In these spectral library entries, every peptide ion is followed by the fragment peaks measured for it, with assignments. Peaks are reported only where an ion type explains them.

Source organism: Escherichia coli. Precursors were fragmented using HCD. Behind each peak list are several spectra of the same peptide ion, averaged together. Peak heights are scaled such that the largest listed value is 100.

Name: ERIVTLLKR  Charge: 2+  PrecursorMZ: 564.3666
[
84.045;7 <immonium E-H2O>
84.081;19 <immonium K-NH3>
86.097;100 <immonium L/I>
102.056;5 <a1>
112.087;5 <immonium R-NH3>
158.092;4 <y1-NH3>
175.119;48 <y1>
269.126;8 <b2-NH3>
286.151;7 <b2>
355.276;4 <int LLK>
499.846;22 <y8++>
555.366;12 <precursor-H2O++>
555.857;20 <precursor-NH3++>
630.432;5 <y5>
825.533;4 <b7>
842.577;6 <y7>
953.615;9 <b8>
]
Confidence in the match: 0.99

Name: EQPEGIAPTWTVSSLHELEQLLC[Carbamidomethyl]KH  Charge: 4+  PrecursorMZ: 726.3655
[
240.098;84 <b2-H2O>
241.081;30 <b2-NH3>
258.108;71 <b2>
284.124;100 <int PEG>
284.166;25 <y2>
300.155;19 <int EGI>
355.161;15 <b3>
397.207;53 <int PEGI>
444.202;34 <y3>
557.288;27 <y4>
653.831;27 <y10++>
654.323;28 <y10++ M+1>
670.366;25 <y5>
797.407;78 <y13++>
838.430;19 <y14-NH3++>
846.942;57 <y14++>
882.463;31 <y23+++>
897.465;69 <y15++>
927.466;25 <y7>
990.504;41 <y16++>
1041.025;25 <y17++>
1125.076;34 <y19++>
1125.566;54 <y19++ M+1>
1306.644;27 <y10>
]
Confidence in the match: 0.99